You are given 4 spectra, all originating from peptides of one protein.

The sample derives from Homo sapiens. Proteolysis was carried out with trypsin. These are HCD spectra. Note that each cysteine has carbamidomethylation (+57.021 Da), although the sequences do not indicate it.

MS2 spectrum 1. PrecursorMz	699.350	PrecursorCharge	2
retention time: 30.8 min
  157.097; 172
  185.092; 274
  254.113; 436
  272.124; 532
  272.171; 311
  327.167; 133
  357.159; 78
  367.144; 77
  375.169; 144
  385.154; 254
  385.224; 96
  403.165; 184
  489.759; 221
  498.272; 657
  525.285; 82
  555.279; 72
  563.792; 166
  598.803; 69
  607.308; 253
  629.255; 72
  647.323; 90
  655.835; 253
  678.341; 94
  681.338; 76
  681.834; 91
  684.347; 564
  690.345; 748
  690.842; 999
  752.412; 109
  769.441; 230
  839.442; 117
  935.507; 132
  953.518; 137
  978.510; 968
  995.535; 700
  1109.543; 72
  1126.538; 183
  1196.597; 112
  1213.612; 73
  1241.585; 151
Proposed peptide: SPSMPENLNRPR (0.99)
Peak annotations:
690.842	p-17^2+
978.510	y8-17
690.345	p-18^2+
995.535	y8
498.272	y8^2+
272.124	b3
254.113	b3-18
272.171	y2
185.092	b2
385.154	b4-18
655.835	y11^2+
607.308	y10^2+
769.441	y6
489.759	y8-17^2+
403.165	b4
1126.538	b10
157.097	a2
563.792	y9^2+
375.169	a4
752.412	y6-17
385.224	y6^2+
647.323	y11-17^2+
525.285	y4-17
1213.612	y10
629.255	b6
555.279	y9-17^2+
1109.543	y9-17

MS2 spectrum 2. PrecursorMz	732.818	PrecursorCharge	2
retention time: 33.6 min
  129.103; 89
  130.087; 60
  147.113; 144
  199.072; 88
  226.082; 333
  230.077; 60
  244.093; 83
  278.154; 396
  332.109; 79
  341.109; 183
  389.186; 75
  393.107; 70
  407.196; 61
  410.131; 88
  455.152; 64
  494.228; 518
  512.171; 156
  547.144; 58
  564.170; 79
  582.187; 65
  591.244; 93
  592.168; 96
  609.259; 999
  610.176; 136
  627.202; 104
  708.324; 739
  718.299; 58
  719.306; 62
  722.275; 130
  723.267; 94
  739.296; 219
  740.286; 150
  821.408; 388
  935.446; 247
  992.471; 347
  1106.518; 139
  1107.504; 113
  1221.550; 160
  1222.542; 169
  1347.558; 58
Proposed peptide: ENDNGNLVDSEMK (0.99)
Peak annotations:
609.259	y5
708.324	y6
494.228	y4
278.154	y2
821.408	y7
992.471	y9
226.082	b2-18
935.446	y8
739.296	b7-18
341.109	b3-18
1221.550	y11
512.171	b5-18
740.286	b7-17
147.113	y1
1106.518	y10
627.202	b6-17
591.244	y5-18
129.103	y1-18
244.093	b2
332.109	internal DSE
389.186	y3-18
455.152	b4-18
407.196	y3
130.087	y1-17
230.077	internal ND

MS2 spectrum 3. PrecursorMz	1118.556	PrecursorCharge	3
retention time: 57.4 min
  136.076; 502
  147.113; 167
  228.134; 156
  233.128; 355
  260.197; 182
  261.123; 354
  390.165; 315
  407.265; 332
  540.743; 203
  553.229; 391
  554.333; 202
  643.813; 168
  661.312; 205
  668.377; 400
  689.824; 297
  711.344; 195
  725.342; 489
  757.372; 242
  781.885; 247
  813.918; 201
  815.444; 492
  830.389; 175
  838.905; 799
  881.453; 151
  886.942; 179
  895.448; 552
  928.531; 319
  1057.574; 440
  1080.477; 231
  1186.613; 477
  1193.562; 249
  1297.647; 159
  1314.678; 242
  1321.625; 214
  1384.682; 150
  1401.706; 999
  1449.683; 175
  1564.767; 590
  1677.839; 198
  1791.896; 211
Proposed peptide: YPYEYLGGHIQGALNLYSQEELFNFFLK (0.99)
Peak annotations:
1401.706	y11
838.905	b15^2+
1564.767	y12
895.448	b16^2+
136.076	immonium Y
815.444	y6
725.342	b13^2+
1186.613	y9
1057.574	y8
668.377	y5
553.229	b4
233.128	a2
261.123	b2
407.265	y3
928.531	y7
390.165	internal PYE
689.824	b12^2+
1193.562	b10
781.885	b14^2+
1314.678	y10
1080.477	b9
1321.625	b11
1791.896	y14
661.312	b11^2+
540.743	b9^2+
554.333	y4
1677.839	y13
260.197	y2
886.942	b16-17^2+
1449.683	b13
830.389	b15-17^2+
147.113	y1
1297.647	y10-17
228.134	internal LN
1384.682	y11-17

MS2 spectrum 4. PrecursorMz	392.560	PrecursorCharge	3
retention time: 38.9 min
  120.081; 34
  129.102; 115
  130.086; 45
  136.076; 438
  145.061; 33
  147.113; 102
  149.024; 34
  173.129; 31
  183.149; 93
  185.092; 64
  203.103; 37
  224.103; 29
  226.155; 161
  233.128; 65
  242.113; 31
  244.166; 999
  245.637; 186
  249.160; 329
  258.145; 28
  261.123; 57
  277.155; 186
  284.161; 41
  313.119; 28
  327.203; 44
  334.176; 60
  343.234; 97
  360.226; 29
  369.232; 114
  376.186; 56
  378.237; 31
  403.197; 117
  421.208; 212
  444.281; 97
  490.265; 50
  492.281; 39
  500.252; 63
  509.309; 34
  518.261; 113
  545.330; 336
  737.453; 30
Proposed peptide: YLGSPITTVPK (0.99)
Peak annotations:
244.166	y2
136.076	immonium Y
545.330	y5
249.160	a2
421.208	b4
277.155	b2
226.155	y2-18
403.197	b4-18
129.102	y1-18
369.232	y7-18^2+
518.261	b5
147.113	y1
444.281	y4
343.234	y3
185.092	internal SP
500.252	b5-18
334.176	b3
490.265	a5
130.086	y1-17
203.103	internal TT
145.061	internal GS
242.113	internal GSP
378.237	y7^2+
737.453	y7-18
224.103	internal GSP-18
258.145	internal LGS

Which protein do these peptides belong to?
M-phase inducer phosphatase 3 (CDC25C, P30307).

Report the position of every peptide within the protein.
ENDNGNLVDSEMK (152-164), YLGSPITTVPK (165-175), SPSMPENLNRPR (214-225), YPYEYLGGHIQGALNLYSQEELFNFFLK (332-359).

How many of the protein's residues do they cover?
They cover 14% of the protein, 64 of its 473 residues.